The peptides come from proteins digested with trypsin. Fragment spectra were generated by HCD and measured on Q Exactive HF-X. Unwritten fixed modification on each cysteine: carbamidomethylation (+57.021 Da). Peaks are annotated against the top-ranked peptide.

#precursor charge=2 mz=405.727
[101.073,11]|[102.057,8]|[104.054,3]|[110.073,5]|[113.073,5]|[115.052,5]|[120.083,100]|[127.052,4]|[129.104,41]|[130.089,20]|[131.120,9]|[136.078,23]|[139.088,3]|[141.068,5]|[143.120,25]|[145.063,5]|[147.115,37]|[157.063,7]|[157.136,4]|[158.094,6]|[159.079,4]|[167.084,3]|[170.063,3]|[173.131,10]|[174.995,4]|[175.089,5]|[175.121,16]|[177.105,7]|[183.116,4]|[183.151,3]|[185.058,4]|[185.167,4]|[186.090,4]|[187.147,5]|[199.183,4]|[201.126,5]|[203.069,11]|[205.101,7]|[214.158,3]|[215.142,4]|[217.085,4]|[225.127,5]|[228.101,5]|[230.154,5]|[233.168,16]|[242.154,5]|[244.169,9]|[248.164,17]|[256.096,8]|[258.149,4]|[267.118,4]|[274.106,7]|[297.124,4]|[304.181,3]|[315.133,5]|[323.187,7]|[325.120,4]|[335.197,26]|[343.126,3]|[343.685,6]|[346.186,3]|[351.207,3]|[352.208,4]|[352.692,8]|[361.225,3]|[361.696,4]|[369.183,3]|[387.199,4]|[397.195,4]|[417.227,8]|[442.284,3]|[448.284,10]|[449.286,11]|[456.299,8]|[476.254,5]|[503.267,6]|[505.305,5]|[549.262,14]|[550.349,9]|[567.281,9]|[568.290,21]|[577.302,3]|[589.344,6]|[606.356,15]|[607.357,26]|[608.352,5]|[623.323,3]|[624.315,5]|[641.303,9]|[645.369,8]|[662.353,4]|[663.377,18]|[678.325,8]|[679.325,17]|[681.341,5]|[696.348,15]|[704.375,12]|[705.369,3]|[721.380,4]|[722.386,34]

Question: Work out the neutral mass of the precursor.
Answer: With 1.00728 as the proton mass, (m/z − 1.00728) × 2 = 809.439 Da.

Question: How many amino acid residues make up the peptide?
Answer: Residues: 8.

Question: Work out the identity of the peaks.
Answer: y1+ = 147.115 | y2+ = 248.164 | y3+ = 335.197 | y4+ = 448.284 | y5+ = 505.305 | y6+ = 606.356 | y7+ = 663.377 | b2+ = 205.101 | b5+ = 476.254 | y1-H2O+ = 129.104 | y1-NH3+ = 130.089 | y2-H2O+ = 230.154 | y7-H2O+ = 645.369 | y7-H2O++ = 323.187 | a2+ = 177.105 | int GLS = 258.149 | Imm-F = 120.083

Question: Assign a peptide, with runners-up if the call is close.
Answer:
  FGTGLSTK	99%

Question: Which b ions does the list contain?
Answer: b2 and b5.

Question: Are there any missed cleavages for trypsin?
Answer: Zero missed sites.

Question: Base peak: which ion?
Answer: The annotation at m/z 120.083 is Imm-F, which stands for the immonium ion of phenylalanine.

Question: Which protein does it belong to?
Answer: Phage protein (CNY62_01480, A0A1D2LQH7, Brochothrix thermosphacta), residues 35 to 42 (not unique: other genes encoding it, 1).